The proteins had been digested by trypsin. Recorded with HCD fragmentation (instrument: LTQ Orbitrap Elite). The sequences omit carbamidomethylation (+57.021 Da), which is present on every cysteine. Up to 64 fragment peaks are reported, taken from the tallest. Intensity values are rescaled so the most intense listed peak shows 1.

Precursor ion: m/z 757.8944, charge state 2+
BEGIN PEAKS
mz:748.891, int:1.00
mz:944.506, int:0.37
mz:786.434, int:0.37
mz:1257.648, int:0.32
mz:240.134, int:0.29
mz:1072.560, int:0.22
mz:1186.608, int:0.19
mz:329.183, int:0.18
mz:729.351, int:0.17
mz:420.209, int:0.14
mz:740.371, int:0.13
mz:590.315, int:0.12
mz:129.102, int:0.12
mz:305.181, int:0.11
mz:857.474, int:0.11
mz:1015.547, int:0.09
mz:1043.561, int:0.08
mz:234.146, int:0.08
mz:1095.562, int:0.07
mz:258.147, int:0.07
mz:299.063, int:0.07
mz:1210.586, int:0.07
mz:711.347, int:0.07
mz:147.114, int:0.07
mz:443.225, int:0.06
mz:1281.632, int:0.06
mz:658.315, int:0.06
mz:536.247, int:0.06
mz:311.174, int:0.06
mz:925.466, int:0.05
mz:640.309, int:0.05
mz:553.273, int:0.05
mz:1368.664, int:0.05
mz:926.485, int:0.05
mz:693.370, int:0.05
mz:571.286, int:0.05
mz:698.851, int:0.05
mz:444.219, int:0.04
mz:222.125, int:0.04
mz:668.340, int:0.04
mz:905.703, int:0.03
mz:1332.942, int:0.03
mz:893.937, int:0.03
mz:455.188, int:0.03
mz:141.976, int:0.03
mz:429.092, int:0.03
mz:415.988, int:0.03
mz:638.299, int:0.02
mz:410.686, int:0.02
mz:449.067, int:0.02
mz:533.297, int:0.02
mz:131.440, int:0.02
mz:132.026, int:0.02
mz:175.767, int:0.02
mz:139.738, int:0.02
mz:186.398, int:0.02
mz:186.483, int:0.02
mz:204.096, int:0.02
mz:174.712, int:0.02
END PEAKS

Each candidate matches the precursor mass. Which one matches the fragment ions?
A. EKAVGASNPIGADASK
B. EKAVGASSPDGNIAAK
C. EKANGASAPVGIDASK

Answer: C
b and y ions matched in the spectrum: 13 for A, 7 for B and 25 for C.

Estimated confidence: high
Fragment ions:
* 147.114 = y1
* 234.146 = y2
* 305.181 = y3
* 420.209 = y4
* 533.297 = y5
* 590.315 = y6
* 786.434 = y8
* 857.474 = y9
* 944.506 = y10
* 1015.547 = y11
* 1072.560 = y12
* 1186.608 = y13
* 1257.648 = y14
* 693.370 = y15 2+
* 258.147 = b2
* 329.183 = b3
* 443.225 = b4
* 571.286 = b6
* 658.315 = b7
* 729.351 = b8
* 925.466 = b10
* 1095.562 = b12
* 1210.586 = b13
* 1281.632 = b14
* 1368.664 = b15
* 129.102 = y1-H2O
* 926.485 = y10-H2O
* 240.134 = b2-H2O
* 311.174 = b3-H2O
* 553.273 = b6-H2O
* 640.309 = b7-H2O
* 711.347 = b8-H2O
* 748.891 = parent-H2O 2+